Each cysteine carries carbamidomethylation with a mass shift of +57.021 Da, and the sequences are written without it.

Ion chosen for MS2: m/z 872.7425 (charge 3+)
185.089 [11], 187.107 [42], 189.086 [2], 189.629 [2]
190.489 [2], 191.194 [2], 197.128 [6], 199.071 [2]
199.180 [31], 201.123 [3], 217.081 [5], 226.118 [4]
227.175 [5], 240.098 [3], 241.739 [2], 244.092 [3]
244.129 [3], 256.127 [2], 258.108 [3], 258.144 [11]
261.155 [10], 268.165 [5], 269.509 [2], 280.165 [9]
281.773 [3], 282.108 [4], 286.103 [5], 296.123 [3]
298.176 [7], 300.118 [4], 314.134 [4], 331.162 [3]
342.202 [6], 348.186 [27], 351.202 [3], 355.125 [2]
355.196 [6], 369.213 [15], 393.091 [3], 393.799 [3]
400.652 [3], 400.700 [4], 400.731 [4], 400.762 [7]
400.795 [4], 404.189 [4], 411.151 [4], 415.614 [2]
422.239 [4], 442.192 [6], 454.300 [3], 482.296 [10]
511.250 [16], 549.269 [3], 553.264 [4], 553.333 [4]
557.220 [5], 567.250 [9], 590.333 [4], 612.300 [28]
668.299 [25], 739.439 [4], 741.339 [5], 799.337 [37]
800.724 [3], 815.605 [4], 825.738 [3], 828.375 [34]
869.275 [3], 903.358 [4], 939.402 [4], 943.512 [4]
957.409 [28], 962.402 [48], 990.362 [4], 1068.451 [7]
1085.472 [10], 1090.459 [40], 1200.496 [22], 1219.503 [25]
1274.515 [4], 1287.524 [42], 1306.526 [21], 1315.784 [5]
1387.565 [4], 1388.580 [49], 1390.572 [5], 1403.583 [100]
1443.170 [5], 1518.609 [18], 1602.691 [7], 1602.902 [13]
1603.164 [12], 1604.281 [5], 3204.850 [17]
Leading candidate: SVAPVTALSESSVTSDQESETYSNK (confident)
Modifications: none; Molecular formula: C108H174N28O47; Calculated mass: 2615.2086 Da; Precursor error: -1.1 ppm; Matched intensity: 39%; Cleavages seen: 15 of 24; From protein: Single-stranded DNA-binding protein (A0A3Q0KDA2); Species: Schistosoma mansoni; Precursor neutral mass: 2615.206 Da
Fragment annotation: y12 at 1388.580, y11 at 1287.524, b2 at 187.107, y7 at 828.375, y8 at 957.409, y5 at 612.300, y3 at 348.186, y10 at 1200.496, y4 at 511.250, internal APVT at 369.213, b3 at 258.144, y2 at 261.155, y9 at 1085.472, internal PVTAL at 482.296, internal PVT-H2O at 280.165, y9-NH3 at 1068.451, internal PVT at 298.176, b4 at 355.196, y6 at 741.339, internal VAP at 268.165, b8 at 739.439, y17++ at 939.402, y3-NH3 at 331.162, y2-NH3 at 244.129, y4++ at 256.127

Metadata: This sample is of Schistosoma mansoni origin. For digestion, trypsin was used. Instrument | Q Exactive HF.